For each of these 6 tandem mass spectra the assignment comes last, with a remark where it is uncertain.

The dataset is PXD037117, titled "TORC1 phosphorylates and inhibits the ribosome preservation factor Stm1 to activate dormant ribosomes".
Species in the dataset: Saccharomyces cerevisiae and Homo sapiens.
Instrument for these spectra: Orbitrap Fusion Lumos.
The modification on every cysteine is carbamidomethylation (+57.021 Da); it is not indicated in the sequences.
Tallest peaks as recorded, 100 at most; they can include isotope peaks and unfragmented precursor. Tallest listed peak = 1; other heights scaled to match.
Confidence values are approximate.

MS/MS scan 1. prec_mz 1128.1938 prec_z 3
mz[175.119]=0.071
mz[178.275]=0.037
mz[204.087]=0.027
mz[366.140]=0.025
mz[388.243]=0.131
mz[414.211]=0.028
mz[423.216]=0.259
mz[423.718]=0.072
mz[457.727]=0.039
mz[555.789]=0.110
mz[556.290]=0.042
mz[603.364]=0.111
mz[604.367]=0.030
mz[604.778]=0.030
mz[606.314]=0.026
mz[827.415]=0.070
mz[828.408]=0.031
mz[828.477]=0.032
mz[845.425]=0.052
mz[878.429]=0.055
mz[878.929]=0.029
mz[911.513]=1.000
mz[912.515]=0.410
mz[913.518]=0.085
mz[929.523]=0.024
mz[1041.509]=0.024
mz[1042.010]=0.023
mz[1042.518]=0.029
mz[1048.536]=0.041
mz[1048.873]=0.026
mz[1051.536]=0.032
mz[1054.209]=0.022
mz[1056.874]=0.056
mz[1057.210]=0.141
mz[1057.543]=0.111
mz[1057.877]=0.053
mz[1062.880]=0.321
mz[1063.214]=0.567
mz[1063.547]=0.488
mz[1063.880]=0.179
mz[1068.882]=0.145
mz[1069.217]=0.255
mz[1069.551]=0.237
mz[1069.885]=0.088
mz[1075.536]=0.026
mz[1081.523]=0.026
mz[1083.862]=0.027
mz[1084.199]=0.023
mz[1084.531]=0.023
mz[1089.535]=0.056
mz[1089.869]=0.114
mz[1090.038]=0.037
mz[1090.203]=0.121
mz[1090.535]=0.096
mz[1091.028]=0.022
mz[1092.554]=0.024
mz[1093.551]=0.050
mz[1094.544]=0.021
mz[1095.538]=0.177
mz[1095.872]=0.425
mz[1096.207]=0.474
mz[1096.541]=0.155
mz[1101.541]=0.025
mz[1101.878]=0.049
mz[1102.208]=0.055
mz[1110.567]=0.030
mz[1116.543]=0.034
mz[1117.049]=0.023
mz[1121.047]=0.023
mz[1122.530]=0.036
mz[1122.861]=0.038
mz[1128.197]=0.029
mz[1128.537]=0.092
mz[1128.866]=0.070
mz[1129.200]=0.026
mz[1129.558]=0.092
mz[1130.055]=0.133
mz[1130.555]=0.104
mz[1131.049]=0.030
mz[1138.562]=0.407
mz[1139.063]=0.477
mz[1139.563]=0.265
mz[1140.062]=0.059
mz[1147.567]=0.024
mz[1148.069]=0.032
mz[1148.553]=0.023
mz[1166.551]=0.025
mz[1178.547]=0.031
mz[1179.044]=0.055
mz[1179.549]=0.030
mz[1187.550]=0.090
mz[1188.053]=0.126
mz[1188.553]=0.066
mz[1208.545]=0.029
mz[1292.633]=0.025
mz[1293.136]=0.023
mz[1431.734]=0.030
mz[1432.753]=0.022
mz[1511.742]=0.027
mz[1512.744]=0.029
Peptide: unidentified

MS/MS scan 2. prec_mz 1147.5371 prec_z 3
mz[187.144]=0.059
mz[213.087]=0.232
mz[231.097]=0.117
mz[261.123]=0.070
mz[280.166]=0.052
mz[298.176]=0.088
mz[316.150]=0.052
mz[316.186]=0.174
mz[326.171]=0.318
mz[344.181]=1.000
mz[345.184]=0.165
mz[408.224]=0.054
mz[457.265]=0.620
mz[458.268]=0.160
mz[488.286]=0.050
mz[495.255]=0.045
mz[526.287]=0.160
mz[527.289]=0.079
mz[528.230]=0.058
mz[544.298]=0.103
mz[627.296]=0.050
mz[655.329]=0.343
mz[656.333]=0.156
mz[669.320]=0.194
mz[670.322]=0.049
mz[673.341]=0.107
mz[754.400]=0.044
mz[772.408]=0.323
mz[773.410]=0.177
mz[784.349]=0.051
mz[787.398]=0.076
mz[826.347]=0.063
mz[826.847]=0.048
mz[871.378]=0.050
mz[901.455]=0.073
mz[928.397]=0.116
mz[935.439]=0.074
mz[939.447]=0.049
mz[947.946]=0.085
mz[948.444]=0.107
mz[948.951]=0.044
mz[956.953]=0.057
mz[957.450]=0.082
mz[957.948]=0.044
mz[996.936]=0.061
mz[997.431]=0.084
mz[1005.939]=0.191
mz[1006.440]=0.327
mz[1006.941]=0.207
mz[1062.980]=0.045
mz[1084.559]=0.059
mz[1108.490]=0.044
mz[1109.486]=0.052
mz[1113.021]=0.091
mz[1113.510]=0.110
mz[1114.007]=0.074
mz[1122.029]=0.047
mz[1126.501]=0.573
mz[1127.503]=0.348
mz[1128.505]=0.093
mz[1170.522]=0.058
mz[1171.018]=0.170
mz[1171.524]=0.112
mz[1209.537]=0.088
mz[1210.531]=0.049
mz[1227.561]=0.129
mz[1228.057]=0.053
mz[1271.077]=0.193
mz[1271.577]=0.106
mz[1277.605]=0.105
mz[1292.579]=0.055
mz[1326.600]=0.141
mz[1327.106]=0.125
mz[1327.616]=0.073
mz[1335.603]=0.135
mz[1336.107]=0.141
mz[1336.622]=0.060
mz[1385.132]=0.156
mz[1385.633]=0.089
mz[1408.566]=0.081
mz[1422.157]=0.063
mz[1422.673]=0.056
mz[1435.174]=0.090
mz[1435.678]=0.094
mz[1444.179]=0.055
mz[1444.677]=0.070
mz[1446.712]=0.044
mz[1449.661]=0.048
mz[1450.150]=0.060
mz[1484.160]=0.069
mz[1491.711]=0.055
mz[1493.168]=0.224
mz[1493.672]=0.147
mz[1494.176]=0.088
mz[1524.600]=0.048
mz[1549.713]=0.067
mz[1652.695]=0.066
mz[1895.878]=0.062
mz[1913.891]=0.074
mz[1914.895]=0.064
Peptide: [+42.0106]-STLLSEVESIDTLPYVKDTT[+79.9663]PTGSDSSSFNK
Probability correct: 70%
Could also be: [+42.0106]-STLLSEVESIDTLPYVKDT[+79.9663]TPTGSDSSSFNK, probability 25%
Too few site-determining ions to place the modification firmly.
Interpreted peaks (best match): 213.087: b2-H2O | 231.097: b2 | 261.123: int. PY | 316.150: int. SEV | 316.186: a3 | 326.171: b3-H2O | 344.181: b3 | 345.184: b3 iso1 | 408.224: y3 | 457.265: b4 | 458.268: b4 iso1 | 488.286: int. PYVK | 495.255: y4 | 526.287: b5-H2O | 527.289: b5-H2O iso1 | 544.298: b5 | 655.329: b6-H2O | 656.333: b6-H2O iso1 | 669.320: y6 | 670.322: y6 iso1 | 673.341: b6 | 754.400: b7-H2O | 772.408: b7 | 773.410: b7 iso1 | 784.349: y7 | 826.347: y15²⁺ | 826.847: y15²⁺ iso1 | 871.378: y8 | 901.455: b8 | 928.397: y9 | 956.953: y18-H3PO4²⁺ | 957.450: y18-H3PO4²⁺ iso1 | 957.948: y18-H3PO4²⁺ iso2 | 996.936: y18-H2O²⁺ | 997.431: y18-NH3²⁺ | 1005.939: y18²⁺ | 1006.440: y18²⁺ iso1 | 1006.941: y18²⁺ iso2 | 1108.490: y11-H2O | 1109.486: y11-NH3 | 1126.501: y11 | 1127.503: y11 iso1 | 1128.505: y11 iso2 | 1170.522: y21²⁺ | 1209.537: y12-H3PO4 | 1210.531: y12-H3PO4 iso1 | 1408.566: y13 | 1484.160: y27-NH3²⁺

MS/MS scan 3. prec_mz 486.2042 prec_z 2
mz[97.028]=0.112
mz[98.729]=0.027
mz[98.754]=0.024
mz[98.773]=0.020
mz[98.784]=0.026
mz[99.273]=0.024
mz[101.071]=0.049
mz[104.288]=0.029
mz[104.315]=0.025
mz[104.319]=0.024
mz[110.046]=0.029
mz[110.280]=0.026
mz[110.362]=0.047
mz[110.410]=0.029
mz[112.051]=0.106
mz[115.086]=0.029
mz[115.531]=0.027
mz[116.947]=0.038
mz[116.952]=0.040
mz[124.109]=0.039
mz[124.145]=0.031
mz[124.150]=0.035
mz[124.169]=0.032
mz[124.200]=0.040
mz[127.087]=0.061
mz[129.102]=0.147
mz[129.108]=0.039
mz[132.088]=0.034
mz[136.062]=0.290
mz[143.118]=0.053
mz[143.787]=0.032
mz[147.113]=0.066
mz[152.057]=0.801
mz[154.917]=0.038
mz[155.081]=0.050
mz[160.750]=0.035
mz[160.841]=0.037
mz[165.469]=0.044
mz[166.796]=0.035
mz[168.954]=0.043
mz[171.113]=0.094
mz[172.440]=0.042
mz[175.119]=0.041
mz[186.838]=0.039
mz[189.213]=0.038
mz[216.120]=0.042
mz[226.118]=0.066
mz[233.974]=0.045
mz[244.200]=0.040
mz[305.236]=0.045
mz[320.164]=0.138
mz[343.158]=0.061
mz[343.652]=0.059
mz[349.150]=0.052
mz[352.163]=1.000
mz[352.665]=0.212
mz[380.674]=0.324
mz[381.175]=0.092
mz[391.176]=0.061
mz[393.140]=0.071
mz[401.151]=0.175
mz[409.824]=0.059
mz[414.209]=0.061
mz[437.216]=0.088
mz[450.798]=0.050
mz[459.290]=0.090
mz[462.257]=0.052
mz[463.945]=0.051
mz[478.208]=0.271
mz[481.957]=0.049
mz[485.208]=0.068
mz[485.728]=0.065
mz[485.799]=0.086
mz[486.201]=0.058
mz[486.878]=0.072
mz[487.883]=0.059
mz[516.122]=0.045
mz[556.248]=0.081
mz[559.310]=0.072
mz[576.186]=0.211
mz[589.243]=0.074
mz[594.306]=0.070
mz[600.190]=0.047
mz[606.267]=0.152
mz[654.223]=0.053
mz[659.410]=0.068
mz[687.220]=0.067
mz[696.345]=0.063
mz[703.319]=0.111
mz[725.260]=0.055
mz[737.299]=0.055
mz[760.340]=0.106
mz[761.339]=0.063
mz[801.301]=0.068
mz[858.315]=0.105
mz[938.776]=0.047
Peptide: LGPQSM[+15.9949]S[+79.9663]R
Probability correct: 90%
Could also be: LGPQS[+79.9663]M[+15.9949]SR, probability 10%
Too few site-determining ions to place the modification firmly.
Interpreted peaks (best match): 101.071: imm(Q) | 143.118: a2 | 171.113: b2 | 175.119: y1 | 352.163: y6-H3PO4²⁺ | 352.665: y6-H3PO4²⁺ iso1 | 380.674: y7-H3PO4²⁺ | 381.175: y7-H3PO4²⁺ iso1 | 391.176: y3-H3PO4 | 401.151: y6²⁺ | 437.216: precursor-H3PO4²⁺ | 478.208: y4-H3PO4 | 486.201: precursor²⁺ | 576.186: y4 | 606.267: y5-H3PO4 | 687.220: y5-NH3 | 703.319: y6-H3PO4 | 737.299: y6-CH4SO | 760.340: y7-H3PO4 | 761.339: y7-H3PO4 iso1 | 801.301: y6 | 858.315: y7

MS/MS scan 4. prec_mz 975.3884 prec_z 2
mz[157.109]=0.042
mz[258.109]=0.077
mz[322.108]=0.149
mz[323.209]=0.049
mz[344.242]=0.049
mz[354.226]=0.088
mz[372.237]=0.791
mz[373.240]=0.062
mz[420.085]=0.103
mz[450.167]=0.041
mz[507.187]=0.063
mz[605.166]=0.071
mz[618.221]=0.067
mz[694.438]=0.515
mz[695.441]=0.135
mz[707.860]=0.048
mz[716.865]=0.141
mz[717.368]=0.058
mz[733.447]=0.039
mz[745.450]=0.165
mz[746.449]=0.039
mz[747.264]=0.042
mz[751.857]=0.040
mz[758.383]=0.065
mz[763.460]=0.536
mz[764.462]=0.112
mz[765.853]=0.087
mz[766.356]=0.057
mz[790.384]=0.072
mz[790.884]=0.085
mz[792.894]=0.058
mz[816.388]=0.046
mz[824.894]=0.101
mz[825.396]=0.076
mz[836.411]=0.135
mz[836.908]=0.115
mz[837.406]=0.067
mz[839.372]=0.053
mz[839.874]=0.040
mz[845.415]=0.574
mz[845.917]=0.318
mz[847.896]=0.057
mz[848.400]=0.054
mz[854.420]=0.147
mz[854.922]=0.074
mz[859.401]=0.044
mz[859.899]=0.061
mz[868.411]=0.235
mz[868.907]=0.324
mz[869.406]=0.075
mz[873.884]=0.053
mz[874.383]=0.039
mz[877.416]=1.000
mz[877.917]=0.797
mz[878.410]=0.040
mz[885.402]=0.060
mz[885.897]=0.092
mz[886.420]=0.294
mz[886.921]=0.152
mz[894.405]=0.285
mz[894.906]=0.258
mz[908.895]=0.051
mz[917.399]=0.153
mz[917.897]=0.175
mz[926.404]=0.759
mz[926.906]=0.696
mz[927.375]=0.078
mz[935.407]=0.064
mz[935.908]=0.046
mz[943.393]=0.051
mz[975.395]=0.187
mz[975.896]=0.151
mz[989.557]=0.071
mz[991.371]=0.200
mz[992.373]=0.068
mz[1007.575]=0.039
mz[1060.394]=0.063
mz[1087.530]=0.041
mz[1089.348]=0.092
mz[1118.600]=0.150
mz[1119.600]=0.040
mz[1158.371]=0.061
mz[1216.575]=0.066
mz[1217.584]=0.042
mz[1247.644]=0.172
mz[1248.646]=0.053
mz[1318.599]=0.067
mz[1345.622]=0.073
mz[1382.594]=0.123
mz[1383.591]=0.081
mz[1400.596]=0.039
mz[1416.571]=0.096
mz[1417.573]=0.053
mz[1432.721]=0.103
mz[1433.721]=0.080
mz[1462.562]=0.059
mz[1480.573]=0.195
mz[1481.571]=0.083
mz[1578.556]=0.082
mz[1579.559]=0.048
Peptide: SKRPPKS[+79.9663]PEEEGQM[+15.9949]S[+79.9663]S
Probability correct: 85%
Could also be: SKRPPKS[+79.9663]PEEEGQM[+15.9949]SS[+79.9663], probability 15%
Too few site-determining ions to place the modification firmly.
Interpreted peaks (best match): 322.108: y3-H3PO4 | 323.209: int. PPK | 344.242: a3 | 354.226: b3-H2O | 372.237: b3 | 373.240: b3 iso1 | 420.085: y3 | 450.167: y4-H3PO4 | 507.187: y5-H3PO4 | 605.166: y5 | 694.438: b6 | 695.441: b6 iso1 | 716.865: b13-H3PO4²⁺ | 717.368: b13-H3PO4²⁺ iso1 | 763.460: b7-H3PO4 | 764.462: b7-H3PO4 iso1 | 765.853: b13²⁺ | 766.356: b13²⁺ iso1 | 790.384: b14-H3PO4²⁺ | 790.884: b14-H3PO4²⁺ iso1 | 839.372: b14²⁺ | 839.874: b14²⁺ iso1 | 873.884: b15-H3PO4²⁺ | 874.383: b15-H3PO4²⁺ iso1 | 926.404: precursor-H3PO4²⁺ | 926.906: precursor-H3PO4²⁺ iso1 | 943.393: precursor-CH4SO²⁺ | 975.395: precursor²⁺ | 975.896: precursor²⁺ iso1 | 989.557: b9-H3PO4 | 991.371: y9-H3PO4 | 992.373: y9-H3PO4 iso1 | 1087.530: b9 | 1089.348: y9 | 1118.600: b10-H3PO4 | 1119.600: b10-H3PO4 iso1 | 1158.371: y10-H3PO4 | 1216.575: b10 | 1217.584: b10 iso1 | 1247.644: b11-H3PO4 | 1248.646: b11-H3PO4 iso1 | 1345.622: b11 | 1432.721: b13-H3PO4 | 1433.721: b13-H3PO4 iso1 | 1480.573: y13-H3PO4 | 1481.571: y13-H3PO4 iso1 | 1578.556: y13 | 1579.559: y13 iso1

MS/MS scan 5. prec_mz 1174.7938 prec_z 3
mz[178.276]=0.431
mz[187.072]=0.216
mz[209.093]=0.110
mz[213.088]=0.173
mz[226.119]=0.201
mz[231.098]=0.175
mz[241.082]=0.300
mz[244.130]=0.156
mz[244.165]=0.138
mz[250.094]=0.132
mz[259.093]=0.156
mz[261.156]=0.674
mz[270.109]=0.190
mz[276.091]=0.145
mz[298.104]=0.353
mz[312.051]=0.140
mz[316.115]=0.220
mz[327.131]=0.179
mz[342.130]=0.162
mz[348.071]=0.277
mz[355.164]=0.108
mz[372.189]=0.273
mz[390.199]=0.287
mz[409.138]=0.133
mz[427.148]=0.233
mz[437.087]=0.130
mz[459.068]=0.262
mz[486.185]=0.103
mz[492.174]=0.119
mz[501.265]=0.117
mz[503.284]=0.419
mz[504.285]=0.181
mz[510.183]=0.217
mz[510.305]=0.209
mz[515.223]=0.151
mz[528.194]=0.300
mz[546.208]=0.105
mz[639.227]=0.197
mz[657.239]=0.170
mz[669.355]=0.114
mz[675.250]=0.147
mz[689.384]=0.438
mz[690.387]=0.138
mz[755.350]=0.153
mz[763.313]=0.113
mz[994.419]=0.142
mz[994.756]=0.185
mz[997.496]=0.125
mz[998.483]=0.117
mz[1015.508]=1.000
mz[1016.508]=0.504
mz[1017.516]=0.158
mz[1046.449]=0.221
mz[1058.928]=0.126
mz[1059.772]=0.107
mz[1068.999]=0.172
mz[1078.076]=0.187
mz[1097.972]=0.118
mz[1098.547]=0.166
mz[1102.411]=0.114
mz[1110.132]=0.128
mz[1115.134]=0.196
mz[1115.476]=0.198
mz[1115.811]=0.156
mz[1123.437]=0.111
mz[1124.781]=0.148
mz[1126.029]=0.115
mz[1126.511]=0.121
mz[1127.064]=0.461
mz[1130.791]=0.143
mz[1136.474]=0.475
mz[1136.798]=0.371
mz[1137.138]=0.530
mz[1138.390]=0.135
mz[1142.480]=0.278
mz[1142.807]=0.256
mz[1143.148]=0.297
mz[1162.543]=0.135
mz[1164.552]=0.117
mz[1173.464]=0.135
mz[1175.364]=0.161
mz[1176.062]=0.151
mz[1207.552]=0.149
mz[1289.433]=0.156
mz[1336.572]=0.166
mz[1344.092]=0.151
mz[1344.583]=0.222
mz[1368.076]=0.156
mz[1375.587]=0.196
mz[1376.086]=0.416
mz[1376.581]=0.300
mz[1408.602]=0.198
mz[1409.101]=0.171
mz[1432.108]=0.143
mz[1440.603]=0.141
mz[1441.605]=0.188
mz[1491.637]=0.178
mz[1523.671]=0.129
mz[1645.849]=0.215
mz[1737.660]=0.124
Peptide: unknown

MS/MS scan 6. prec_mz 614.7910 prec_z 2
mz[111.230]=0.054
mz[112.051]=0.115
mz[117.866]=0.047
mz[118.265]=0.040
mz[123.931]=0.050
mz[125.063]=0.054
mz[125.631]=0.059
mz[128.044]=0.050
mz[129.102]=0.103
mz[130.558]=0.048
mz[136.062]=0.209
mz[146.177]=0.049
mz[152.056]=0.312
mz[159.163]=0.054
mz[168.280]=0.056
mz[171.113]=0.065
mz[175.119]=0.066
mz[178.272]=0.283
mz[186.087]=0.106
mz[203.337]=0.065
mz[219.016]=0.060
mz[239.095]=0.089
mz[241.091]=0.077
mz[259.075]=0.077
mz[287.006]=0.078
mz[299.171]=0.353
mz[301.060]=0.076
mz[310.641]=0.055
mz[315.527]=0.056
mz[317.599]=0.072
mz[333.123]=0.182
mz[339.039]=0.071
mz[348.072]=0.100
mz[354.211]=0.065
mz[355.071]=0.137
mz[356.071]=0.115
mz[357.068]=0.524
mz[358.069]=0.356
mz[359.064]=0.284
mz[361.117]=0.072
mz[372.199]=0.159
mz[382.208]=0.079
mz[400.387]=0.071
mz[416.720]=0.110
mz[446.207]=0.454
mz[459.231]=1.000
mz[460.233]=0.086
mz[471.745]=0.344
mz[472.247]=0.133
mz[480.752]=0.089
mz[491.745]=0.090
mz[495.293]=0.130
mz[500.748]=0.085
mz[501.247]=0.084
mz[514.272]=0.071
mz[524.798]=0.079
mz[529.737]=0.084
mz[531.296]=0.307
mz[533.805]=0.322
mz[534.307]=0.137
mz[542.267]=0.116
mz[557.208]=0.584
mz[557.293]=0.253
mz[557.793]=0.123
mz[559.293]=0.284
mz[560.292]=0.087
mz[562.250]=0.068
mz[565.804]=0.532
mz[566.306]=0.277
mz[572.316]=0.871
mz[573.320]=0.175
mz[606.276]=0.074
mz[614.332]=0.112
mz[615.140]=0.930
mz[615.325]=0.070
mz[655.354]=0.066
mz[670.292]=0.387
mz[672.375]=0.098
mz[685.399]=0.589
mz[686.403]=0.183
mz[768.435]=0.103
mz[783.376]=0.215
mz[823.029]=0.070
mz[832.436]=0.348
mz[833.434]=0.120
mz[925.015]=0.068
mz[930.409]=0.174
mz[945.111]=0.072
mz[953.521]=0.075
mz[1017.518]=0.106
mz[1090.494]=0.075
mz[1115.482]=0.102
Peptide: LGQM[+15.9949]IISQS[+79.9663]R
Probability correct: 95%
Interpreted peaks: 171.113: b2 | 175.119: y1 | 186.087: int. GQ | 299.171: b3 | 333.123: int. GQM[+15.9949] | 372.199: y3-H3PO4 | 382.208: b4-CH4SO | 416.720: y7-H3PO4²⁺ | 446.207: b4 | 459.231: y4-H3PO4 | 460.233: y4-H3PO4 iso1 | 480.752: y8-H3PO4²⁺ | 495.293: b5-CH4SO | 529.737: y8²⁺ | 531.296: a5 | 542.267: b5-NH3 | 557.208: y4 | 559.293: b5 | 560.292: b5 iso1 | 565.804: precursor-H3PO4²⁺ | 566.306: precursor-H3PO4²⁺ iso1 | 572.316: y5-H3PO4 | 573.320: y5-H3PO4 iso1 | 606.276: precursor-NH3²⁺ | 655.354: b6-NH3 | 670.292: y5 | 672.375: b6 | 685.399: y6-H3PO4 | 686.403: y6-H3PO4 iso1 | 783.376: y6 | 832.436: y7-H3PO4 | 833.434: y7-H3PO4 iso1 | 930.409: y7 | 1017.518: y9-H3PO4 | 1115.482: y9